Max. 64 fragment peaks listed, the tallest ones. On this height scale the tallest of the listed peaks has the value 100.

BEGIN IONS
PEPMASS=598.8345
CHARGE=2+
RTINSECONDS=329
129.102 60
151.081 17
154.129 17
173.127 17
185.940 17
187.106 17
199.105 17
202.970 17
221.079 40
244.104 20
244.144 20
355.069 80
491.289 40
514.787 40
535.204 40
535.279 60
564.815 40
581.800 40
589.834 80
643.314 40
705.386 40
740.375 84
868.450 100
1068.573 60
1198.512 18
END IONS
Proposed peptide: KSLYVDTSRK (highly likely)
Mods: none
Calculated mass: 1195.6561 Da
Mass error: -1.4 ppm
Bond coverage: 4 of 9
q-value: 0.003
Residues whose order the peaks leave open: S2-L3, V5-D6, T7-K10
Matched peaks: y4 (491.29), y6 (705.39), y7 (868.45), y9 (1068.57), y1-H2O (129.10), b2-NH3 (199.11), prec-H2O^2 (589.83)

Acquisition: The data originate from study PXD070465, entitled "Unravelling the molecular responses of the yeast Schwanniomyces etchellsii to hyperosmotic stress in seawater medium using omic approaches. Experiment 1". Recorded for this sample: organism: Schwanniomyces etchellsii; strain: CECT 11406; material: yeast cells. The proteins were cleaved with trypsin. Instrument for these spectra: TripleTOF 6600+.